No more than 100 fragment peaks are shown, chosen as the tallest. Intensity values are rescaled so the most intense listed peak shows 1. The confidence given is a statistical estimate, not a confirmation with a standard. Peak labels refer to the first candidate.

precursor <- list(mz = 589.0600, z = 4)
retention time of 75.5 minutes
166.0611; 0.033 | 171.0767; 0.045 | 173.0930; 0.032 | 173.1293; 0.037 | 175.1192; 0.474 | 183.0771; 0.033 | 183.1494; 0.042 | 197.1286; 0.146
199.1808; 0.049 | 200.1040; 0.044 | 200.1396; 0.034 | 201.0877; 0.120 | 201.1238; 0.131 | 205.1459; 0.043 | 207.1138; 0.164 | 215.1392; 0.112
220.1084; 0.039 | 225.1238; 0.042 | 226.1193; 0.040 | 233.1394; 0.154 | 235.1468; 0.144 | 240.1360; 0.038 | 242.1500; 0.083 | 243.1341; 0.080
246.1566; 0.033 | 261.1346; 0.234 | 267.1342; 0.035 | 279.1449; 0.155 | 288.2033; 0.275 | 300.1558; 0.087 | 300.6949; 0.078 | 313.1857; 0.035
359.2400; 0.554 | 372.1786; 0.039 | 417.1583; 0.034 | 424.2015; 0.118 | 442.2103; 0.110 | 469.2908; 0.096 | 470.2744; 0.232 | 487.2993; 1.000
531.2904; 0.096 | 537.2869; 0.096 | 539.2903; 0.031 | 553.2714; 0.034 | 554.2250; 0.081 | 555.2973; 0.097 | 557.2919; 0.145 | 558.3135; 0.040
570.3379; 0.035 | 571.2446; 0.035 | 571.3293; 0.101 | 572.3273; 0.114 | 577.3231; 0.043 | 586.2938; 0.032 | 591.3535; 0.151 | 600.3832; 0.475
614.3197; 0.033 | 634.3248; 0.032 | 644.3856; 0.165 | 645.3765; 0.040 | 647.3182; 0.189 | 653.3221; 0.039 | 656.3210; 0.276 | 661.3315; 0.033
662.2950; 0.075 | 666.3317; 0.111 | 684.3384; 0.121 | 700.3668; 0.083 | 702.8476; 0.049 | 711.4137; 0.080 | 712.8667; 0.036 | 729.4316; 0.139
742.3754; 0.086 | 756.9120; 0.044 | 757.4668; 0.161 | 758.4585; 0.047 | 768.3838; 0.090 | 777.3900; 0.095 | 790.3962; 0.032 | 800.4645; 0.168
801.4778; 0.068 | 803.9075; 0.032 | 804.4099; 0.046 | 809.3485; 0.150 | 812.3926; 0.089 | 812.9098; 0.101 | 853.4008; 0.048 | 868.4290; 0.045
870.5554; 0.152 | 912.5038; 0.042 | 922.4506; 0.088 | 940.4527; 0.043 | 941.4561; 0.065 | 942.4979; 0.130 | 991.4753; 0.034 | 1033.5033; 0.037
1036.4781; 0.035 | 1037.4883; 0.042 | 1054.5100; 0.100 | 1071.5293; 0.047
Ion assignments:
175.1192  y1 +R
288.2033  y2 +L
359.2400  y3 +A
487.2993  y4 +Q
600.3832  y5 +I
300.6949  y5^2
729.4316  y6 +E
800.4645  y7 +A
557.2919  y14^3
279.1449  b2 +(ac)-VH
442.2103  b3 +Y
555.2973  b4 +L
684.3384  b5 +E
812.3926  b6 +Q
940.4527  b7 +Q
1054.5100  b8 +N
656.3210  b10^2 +KE
712.8667  b11^2 +I
777.3900  b12^2 +E
812.9098  b13^2 +A
1033.5033  b17^2
469.2908  y4-H2O
470.2744  y4-NH3
711.4137  y6-H2O
577.3231  y10-H2O^2
261.1346  b2-H2O
424.2015  b3-H2O
537.2869  b4-H2O
666.3317  b5-H2O
922.4506  b7-H2O
1036.4781  b8-H2O
1037.4883  b8-NH3
647.3182  b10-H2O^2
768.3838  b12-H2O^2
803.9075  b13-H2O^2
868.4290  b14-H2O^2
173.0930  internal EA-CO
183.0771  internal EA-H2O
200.1040  internal QA
201.0877  internal EA
215.1392  internal LE-CO
225.1238  internal LE-H2O
242.1500  internal IQ
243.1341  internal LE
313.1857  internal IQA
372.1786  internal EIE
804.4099  b13-H2O^2 M+1
Putative IDs: {"(ac)-VHYLEQQNKEIEAEIQALR": "fairly confident"}
Mods: acetylation on the N-terminus
Molecular formula: C103H165N29O34
Bond coverage: 16 of 18
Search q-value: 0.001
Measured neutral mass: 2352.211 Da

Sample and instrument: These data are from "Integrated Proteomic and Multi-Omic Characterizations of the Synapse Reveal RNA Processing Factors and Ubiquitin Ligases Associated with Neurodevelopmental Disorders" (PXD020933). Organisms in this study: Homo sapiens and Mus musculus. Recorded for this sample: strain: hiPSC-derived induced neurons; material: induced neurons; time: 3 weeks; extract: postsynaptic density fraction. Cleaved with trypsin. Instrument: Q Exactive; fragmentation: HCD.